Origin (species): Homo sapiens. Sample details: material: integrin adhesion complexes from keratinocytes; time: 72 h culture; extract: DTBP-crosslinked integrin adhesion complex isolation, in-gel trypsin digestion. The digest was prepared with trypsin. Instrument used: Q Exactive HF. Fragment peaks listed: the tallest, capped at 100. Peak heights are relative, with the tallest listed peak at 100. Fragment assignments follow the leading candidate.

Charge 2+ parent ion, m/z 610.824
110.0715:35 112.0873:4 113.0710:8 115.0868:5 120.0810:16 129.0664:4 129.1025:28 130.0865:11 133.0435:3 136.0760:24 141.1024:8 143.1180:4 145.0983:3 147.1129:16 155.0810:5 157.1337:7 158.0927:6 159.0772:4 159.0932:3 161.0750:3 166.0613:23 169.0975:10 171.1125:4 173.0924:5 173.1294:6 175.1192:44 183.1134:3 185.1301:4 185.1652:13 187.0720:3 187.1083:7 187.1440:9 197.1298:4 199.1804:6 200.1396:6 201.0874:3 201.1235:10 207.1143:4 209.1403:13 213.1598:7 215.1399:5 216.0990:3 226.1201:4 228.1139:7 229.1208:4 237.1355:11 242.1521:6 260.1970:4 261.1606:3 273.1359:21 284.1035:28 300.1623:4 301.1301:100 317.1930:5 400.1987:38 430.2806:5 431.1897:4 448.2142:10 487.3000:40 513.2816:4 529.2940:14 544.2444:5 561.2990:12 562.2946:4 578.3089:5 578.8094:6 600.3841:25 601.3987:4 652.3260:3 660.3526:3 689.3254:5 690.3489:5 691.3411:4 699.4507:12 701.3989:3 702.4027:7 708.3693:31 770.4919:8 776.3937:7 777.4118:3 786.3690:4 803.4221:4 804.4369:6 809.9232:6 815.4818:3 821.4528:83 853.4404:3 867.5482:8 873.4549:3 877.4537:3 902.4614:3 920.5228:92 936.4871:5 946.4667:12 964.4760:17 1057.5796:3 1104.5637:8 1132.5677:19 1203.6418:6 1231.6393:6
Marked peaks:
- 110.07: immonium H
- 112.09: immonium R-NH3
- 120.08: immonium F
- 136.08: immonium Y
- 143.12: int. LG-CO
- 158.09: y1-NH3
- 159.08: int. GT
- 171.11: int. LG
- 175.12: y1
- 185.17: int. VL-CO
- 209.14: int. HV-CO
- 213.16: int. VL
- 237.14: int. HV
- 261.16: int. LF
- 273.14: a2
- 301.13: b2
- 400.20: b3
- 431.19: y4-NH3
- 448.21: y4
- 513.28: b4
- 529.29: y9++
- 561.30: y5
- 660.35: b5
- 691.34: y6-NH3
- 708.37: y6
- 821.45: y7
- 920.52: y8
- 1057.58: y9
Candidate sequences:
1) YHVLFLGTDR [0.99]
Molecular formula: C57H85N15O15
Monoisotopic mass: 1219.6350 Da
Bond coverage: 7 of 9
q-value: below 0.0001
Organism: Homo sapiens
Observed mass: 1219.633 Da
Stretches of unproven order: G7-D9